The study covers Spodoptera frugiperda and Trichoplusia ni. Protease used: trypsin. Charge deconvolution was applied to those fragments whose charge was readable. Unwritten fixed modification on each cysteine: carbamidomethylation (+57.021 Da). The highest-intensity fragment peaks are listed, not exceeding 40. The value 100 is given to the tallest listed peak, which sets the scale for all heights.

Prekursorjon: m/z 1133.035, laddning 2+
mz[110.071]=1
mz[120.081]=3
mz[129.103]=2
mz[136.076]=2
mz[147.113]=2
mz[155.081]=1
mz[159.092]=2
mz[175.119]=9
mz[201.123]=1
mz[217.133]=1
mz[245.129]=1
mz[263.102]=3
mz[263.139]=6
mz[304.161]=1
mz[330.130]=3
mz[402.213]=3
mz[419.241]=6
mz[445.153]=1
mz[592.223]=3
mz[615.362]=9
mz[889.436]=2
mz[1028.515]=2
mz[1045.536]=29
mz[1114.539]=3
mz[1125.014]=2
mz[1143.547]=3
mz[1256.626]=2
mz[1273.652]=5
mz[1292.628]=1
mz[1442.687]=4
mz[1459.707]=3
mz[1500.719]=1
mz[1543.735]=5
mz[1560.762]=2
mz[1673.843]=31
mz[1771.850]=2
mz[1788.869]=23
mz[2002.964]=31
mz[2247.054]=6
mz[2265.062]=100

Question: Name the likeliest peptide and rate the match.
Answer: FDVDDITGELDCNRPVPFR
Conf.: near certain

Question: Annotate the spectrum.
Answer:
120.08: Imm-F
175.12: y1
217.13: PF-CO internal
245.13: PF internal
263.10: b2
330.13: DVD internal
402.21: y3-NH3
419.24: y3
445.15: DVDD internal
592.22: b5
615.36: y5
1028.52: y8-NH3
1045.54: y8
1256.63: y10-NH3
1273.65: y10
1442.69: y12-NH3
1459.71: y12
1543.74: y13-NH3
1560.76: y13
1673.84: y14
1771.85: y15-NH3
1788.87: y15
2002.96: y17
2265.06: prec

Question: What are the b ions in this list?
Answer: b2 and b5.